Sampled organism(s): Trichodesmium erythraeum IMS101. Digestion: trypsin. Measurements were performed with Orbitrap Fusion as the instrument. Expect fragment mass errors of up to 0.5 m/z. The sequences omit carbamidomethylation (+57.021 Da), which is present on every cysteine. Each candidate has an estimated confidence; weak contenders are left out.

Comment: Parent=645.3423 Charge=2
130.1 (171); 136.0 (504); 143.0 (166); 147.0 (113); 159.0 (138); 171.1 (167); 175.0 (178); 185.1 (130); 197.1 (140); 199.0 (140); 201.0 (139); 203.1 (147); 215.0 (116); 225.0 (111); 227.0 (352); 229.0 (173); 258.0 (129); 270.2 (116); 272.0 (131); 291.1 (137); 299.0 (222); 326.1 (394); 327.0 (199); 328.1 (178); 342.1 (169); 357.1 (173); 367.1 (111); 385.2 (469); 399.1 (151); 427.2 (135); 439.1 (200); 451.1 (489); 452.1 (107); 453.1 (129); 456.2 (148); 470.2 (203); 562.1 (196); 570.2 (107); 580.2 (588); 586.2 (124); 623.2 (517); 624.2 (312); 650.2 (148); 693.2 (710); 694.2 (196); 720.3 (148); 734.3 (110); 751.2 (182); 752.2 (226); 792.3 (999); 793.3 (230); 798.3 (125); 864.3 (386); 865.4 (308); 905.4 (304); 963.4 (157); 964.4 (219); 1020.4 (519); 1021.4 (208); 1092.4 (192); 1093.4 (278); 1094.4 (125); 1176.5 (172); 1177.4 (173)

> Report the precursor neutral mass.
The m/z less the proton mass (1.00728), all multiplied by 2, is 1288.670 Da.

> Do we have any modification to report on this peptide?
None.

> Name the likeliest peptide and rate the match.
LGVDIVLECSGK [confident]

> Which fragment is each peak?
- a2, 143.0
- y1, 147.0
- b2, 171.1
- b3, 270.2
- y3, 291.1
- a4, 357.1
- b4-H2O, 367.1
- b4, 385.2
- y4, 451.1
- y4 iso1, 452.1
- y8 2+, 453.1
- a5, 470.2
- y5-H2O, 562.1
- y5, 580.2
- y6, 693.2
- y6 iso1, 694.2
- y7, 792.3
- y7 iso1, 793.3
- y8, 905.4
- y9, 1020.4
- y9 iso1, 1021.4
- y11, 1176.5

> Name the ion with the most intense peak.
The peak at m/z 792.3 is the ion y7, which here means the last 7 residues (VLECSGK), charge 1+.

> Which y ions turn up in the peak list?
y1, y3, y4, y5, y6, y7, y8, y9 and y11.

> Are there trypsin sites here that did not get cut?
Missed sites: 0.

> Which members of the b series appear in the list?
b2, b3 and b4.